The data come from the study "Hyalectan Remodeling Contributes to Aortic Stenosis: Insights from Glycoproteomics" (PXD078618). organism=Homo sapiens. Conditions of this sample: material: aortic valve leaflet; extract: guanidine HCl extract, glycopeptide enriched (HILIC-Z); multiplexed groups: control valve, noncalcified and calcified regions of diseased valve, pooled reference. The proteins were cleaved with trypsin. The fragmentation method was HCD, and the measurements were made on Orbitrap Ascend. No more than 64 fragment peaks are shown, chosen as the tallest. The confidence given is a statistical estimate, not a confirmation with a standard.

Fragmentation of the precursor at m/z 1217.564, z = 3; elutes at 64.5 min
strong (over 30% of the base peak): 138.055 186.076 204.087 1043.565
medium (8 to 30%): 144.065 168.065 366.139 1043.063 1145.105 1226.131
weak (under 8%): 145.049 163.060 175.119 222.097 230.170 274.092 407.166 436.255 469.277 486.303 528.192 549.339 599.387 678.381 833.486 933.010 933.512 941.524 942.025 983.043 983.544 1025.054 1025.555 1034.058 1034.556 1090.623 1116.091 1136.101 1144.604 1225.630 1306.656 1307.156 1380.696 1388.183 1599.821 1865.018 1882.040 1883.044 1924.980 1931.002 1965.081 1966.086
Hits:
1) (+304.21)-MIEN(+1768.64)GSLSFLPTLR (90%)
Protein match: Biglycan (BGN, P21810)
Neutral mass: 3649.670 Da
Peak assignments:
ion	m/z
HexNAc fragment oxonium	138.055
HexNAc fragment oxonium	144.065
HexNAc-2H2O oxonium	168.065
y1	175.119
HexNAc-H2O oxonium	186.076
HexNAc oxonium	204.087
HexHexNAc oxonium	366.139
b1	436.255
y4-NH3	469.277
y4	486.303
Hex2HexNAc oxonium	528.192
b2	549.339
y5	599.387
b3	678.381
y7	833.486
Y0++	941.524
Y0++ isotope	942.025
Y1++	1043.063
Y1++ isotope	1043.565
y10	1090.623
Y1+Fuc++	1116.091
Y2++	1144.604
Y2++ isotope	1145.105
Y3++	1225.630
Y3++ isotope	1226.131
Y4++	1306.656
Y4++ isotope	1307.156
Y0	1882.040
Y0 isotope	1883.044